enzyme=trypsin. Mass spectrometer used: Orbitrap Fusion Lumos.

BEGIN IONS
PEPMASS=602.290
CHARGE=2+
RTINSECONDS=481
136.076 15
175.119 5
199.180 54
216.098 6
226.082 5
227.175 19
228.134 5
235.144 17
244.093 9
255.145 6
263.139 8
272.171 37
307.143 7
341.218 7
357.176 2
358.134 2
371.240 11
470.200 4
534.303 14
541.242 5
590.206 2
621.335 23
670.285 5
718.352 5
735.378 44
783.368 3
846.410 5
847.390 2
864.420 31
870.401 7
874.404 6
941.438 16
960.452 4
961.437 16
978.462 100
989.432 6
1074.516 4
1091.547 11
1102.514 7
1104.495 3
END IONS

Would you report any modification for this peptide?
Yes, the peptide bears carbamidomethylation on C9.

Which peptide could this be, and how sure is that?
VYASLEAYC(cam)K
Match confidence: 99%

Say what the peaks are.
m/z 136.076: Imm-Y
m/z 235.144: a2
m/z 263.139: b2
m/z 307.143: y2
m/z 541.242: y4
m/z 670.285: y5
m/z 783.368: y6
m/z 870.401: y7
m/z 941.438: y8
m/z 1104.495: y9

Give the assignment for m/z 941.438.
The ion at m/z 941.438 is y8, corresponding to the last 8 residues (ASLEAYCK), charge 1+.

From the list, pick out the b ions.
b2.

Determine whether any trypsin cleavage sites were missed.
Missed cleavages: none.